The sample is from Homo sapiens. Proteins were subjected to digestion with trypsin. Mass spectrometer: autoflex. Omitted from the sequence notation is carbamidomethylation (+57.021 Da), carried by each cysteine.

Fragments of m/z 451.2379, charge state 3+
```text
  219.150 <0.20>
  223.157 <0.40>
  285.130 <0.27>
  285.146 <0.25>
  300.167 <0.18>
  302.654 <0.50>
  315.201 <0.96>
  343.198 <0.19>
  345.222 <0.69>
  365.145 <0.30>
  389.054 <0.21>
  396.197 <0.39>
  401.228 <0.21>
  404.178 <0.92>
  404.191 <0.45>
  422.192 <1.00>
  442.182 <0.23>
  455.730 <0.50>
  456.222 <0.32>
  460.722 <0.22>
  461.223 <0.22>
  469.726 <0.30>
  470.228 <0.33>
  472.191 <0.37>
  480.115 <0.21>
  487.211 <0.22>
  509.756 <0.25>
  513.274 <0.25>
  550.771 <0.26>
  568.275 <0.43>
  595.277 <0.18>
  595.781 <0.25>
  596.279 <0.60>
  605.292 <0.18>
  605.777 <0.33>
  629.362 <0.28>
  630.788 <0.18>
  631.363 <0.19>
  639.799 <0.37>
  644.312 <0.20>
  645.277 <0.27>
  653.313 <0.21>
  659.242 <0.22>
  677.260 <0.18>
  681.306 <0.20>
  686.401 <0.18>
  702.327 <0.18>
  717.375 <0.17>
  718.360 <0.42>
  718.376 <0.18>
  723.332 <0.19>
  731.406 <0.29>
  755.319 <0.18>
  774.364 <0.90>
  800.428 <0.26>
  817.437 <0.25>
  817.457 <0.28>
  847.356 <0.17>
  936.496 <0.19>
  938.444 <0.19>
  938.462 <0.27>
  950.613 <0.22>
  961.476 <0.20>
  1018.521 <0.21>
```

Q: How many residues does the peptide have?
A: Its length is 12 residues.

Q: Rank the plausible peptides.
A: HFHLSTSQVPAK
Match confidence: near certain, 98%

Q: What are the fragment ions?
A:
| m/z | ion |
|---|---|
| 315.201 | y3 +PAK |
| 629.362 | y6 +SQV |
| 817.437 | y8 +ST |
| 285.130 | b2 +HF |
| 422.192 | b3 +H |
| 938.444 | b8 |
| 469.726 | b8^2 |
| 404.178 | b3-H2O |
| 302.654 | b5-H2O^2 |
| 460.722 | b8-H2O^2 |
| 461.223 | b8-H2O^2+i |
| 470.228 | b8^2+i |